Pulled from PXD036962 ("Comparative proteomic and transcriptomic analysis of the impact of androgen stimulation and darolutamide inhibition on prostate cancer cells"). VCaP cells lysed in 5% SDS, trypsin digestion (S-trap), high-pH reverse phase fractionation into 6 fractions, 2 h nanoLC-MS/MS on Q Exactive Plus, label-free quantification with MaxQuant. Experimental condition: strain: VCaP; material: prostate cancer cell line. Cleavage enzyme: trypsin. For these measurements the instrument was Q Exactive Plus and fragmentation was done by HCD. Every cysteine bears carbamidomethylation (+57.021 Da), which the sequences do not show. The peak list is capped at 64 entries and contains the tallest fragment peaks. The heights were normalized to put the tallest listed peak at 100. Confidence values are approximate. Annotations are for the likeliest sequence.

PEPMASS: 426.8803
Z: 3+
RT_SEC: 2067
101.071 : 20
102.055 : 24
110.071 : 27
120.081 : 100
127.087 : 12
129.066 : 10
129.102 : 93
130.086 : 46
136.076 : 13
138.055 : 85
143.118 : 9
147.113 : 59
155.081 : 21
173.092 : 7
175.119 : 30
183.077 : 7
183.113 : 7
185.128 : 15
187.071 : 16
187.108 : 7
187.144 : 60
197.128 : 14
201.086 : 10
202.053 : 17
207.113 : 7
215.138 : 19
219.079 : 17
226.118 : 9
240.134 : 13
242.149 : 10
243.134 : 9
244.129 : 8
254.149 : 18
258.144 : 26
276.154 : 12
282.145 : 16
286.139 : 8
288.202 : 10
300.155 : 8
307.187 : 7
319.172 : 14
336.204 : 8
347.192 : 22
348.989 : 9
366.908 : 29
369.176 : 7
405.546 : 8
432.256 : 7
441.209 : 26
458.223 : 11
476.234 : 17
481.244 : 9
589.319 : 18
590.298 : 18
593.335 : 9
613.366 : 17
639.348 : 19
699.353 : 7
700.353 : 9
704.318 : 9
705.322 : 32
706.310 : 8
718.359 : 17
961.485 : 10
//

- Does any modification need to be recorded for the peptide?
  Yes, oxidation on M2.

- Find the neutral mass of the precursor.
  Evaluating 3 × (m/z − 1.00728) gives 1277.619 Da.

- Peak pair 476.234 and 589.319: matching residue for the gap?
  The interval measures 113.085 and matches leucine or isoleucine (L/I), residue mass 113.084.

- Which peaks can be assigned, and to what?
  m/z 102.06: imm(E)
m/z 129.10: y1-18
m/z 130.09: y1-17
m/z 147.11: y1
m/z 155.08: b2-64
m/z 219.08: b2
m/z 254.15: b3-64
m/z 258.14: y2-18
m/z 276.15: y2
m/z 347.19: y3
m/z 369.18: b4-64
m/z 405.55: precursor-64^3
m/z 458.22: y4-18
m/z 476.23: y4
m/z 481.24: y8^2
m/z 589.32: y5
m/z 700.35: y6-18
m/z 718.36: y6
m/z 961.49: y8

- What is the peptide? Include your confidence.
  AM[Oxidation]VDKELEAEK (0.99)

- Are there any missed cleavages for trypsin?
  Missed cleavages: 1; C-terminal to K5.

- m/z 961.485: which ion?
  At m/z 961.485 the ion is y8, which denotes the last 8 residues (DKELEAEK), charge 1+.

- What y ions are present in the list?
  y1, y2, y3, y4, y5, y6 and y8.